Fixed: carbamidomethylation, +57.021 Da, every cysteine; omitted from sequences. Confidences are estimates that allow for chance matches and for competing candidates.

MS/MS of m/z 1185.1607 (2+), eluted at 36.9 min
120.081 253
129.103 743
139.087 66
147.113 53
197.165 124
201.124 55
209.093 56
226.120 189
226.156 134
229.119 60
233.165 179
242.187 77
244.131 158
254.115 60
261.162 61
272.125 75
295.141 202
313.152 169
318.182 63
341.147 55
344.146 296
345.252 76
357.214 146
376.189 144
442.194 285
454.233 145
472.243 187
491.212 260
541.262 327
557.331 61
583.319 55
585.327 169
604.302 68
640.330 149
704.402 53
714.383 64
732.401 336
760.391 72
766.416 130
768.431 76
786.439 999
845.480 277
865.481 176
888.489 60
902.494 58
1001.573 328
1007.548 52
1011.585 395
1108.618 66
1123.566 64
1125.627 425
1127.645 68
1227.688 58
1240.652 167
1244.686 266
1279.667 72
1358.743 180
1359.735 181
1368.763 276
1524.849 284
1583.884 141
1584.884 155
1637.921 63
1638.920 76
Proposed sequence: LKDDLFLGVKDNPKPSQEVVK
P(correct): 99%
Other contenders: nothing close
PTMs: none; Formula: C107H177N27O33; Explained intensity: 86%; Backbone bonds with an ion: 14 of 20; From protein: Histone-lysine N-methyltransferase SMYD1 (SMYD1, Q8NB12); Organism: Homo sapiens; Precursor neutral mass: 2368.307 Da; Residues whose order the peaks leave open: L1-K2, P13-K14, P15-E18
Explained peaks: F immonium at 120.081, y1-H2O at 129.103, y1 at 147.113, int. DL-CO at 201.124, int. PK at 226.156, int. DL at 229.119, int. LF-CO at 233.165, b2 at 242.187, int. KD at 244.131, int. LF at 261.162, int. PSQ-H2O at 295.141, int. PSQ at 313.152, int. FLG at 318.182, int. DDL at 344.146, y3 at 345.252, b3 at 357.214, int. DLF at 376.189, int. PSQE at 442.194, b4-H2O at 454.233, b4 at 472.243, int. DDLF at 491.212, int. PSQEV at 541.262, a5 at 557.331, b5 at 585.327, int. PSQEVV at 640.330, a6 at 704.402, b6-H2O at 714.383, b6 at 732.401, y7-H2O at 768.431, y7 at 786.439, b7 at 845.480, b8 at 902.494, b9 at 1001.573, y9 at 1011.585, y10-NH3 at 1108.618, y10 at 1125.627, y11 at 1240.652, b11 at 1244.686, b12 at 1358.743, b12 iso1 at 1359.735, y12 at 1368.763, y14 at 1524.849, b14 at 1583.884, b14 iso1 at 1584.884, y15 at 1637.921, y15 iso1 at 1638.920

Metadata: Taxonomy: Homo sapiens. Proteins were digested with trypsin. The method of fragmentation was HCD.